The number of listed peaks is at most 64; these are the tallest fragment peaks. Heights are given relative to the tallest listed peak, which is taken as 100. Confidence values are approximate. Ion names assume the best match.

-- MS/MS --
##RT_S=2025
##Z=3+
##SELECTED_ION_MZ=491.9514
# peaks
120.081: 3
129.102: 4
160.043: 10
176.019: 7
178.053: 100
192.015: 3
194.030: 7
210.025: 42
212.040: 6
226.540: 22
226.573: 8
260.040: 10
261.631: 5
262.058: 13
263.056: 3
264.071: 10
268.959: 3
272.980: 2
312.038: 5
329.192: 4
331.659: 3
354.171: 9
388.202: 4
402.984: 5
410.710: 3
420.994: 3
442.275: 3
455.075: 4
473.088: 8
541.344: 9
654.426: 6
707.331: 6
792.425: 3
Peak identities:
* 329.192 = y3
* 442.275 = y4
* 541.344 = y5
* 654.426 = y6
* 261.631 = b4^2+
* 707.331 = b6
* 354.171 = b6^2+
* 410.710 = b7^2+
Sequences that fit:
#1 RHNNANILVLPGR - very likely
Mods: none; Molecular formula: C63H108N24O17; Precursor error: -0.0 ppm; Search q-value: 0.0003; Observed mass: 1472.832 Da; Order taken from the database: R1-N4, A5-N6, P11-R13

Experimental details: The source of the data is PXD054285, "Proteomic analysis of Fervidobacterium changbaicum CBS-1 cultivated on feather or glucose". The biological source of the sample is Fervidobacterium changbaicum. Sample conditions: strain: CBS-1; genome: CP026721. Cleaved with trypsin. Measurements were performed with Orbitrap Exploris 480 as the instrument.